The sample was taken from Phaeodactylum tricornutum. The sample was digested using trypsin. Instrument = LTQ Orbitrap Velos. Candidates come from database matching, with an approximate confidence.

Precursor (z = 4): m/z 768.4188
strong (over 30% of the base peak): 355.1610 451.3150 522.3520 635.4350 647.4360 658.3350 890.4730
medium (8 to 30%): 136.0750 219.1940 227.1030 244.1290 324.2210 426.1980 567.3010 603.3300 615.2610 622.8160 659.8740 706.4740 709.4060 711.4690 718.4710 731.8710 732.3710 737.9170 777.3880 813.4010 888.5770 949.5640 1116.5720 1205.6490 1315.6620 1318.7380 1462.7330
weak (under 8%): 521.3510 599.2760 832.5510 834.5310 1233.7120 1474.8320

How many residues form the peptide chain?
It has 22 residues.

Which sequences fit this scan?
(itraq8)-ELDDLPEQAFYLVGNIDQAIAK(itraq8) 99%

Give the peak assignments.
{"136.0750": "Y immonium", "227.1030": "internal PE", "355.1610": "internal PEQ", "426.1980": "internal PEQA", "451.3150": "y1", "522.3520": "y2", "635.4350": "y3", "706.4740": "y4", "777.3880": "b4", "834.5310": "y5", "890.4730": "b5", "949.5640": "y6", "1116.5720": "b7", "1233.7120": "y9", "1315.6620": "b9", "1462.7330": "b10"}

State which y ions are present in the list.
y1, y2, y3, y4, y5, y6 and y9.

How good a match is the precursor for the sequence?
From the calculated m/z, 768.4194, an error of -0.7 ppm follows.

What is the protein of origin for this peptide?
ATP synthase subunit beta, chloroplastic (atpB, A0T0D2), residues 449 to 470.